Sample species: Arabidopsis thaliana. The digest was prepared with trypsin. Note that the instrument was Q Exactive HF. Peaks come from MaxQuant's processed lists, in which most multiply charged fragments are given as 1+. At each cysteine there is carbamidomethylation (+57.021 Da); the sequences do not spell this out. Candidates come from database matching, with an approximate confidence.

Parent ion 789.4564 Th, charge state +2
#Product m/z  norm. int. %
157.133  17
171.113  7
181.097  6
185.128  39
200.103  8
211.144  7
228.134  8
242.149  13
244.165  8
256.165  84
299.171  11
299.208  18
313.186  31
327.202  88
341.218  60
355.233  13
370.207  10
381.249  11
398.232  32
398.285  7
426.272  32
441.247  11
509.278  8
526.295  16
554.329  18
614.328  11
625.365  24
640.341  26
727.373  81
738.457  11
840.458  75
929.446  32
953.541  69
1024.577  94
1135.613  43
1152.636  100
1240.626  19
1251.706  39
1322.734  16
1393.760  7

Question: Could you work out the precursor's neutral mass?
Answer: Neutral mass = 2 × (m/z − 1.00728) = 1576.898 Da.

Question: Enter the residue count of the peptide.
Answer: 16 residues.

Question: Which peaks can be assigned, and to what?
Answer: 244.165 y2 +PK, 341.218 y3 +P, 526.295 y5 +QG, 640.341 y6 +N, 727.373 y7 +S, 840.458 y8 +L, 953.541 y9 +L, 1024.577 y10 +A, 1152.636 y11 +Q, 1251.706 y12 +V, 1322.734 y13 +A, 185.128 b2 +AL, 256.165 b3 +A, 327.202 b4 +A, 426.272 b5 +V, 554.329 b6 +Q, 625.365 b7 +A, 738.457 b8 +L, 1135.613 y11-NH3, 157.133 a2, 299.208 a4, 171.113 int. AV, 200.103 int. QA, 228.134 int. VQ, 242.149 int. AAV, 299.171 int. AVQ, 313.186 int. QAL, 355.233 int. LAAV, 370.207 int. AAVQ

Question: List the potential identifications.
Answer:
- ALAAVQALLSNQGPPK (firm)

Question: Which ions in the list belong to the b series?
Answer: b2, b3, b4, b5, b6, b7 and b8.

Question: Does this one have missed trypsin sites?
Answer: None present.

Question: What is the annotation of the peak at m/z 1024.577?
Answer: m/z 1024.577 represents y10, namely the last 10 residues (ALLSNQGPPK), charge 1+.

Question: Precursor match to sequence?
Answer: Compared with the calculated m/z (789.4541), the error amounts to +2.9 ppm.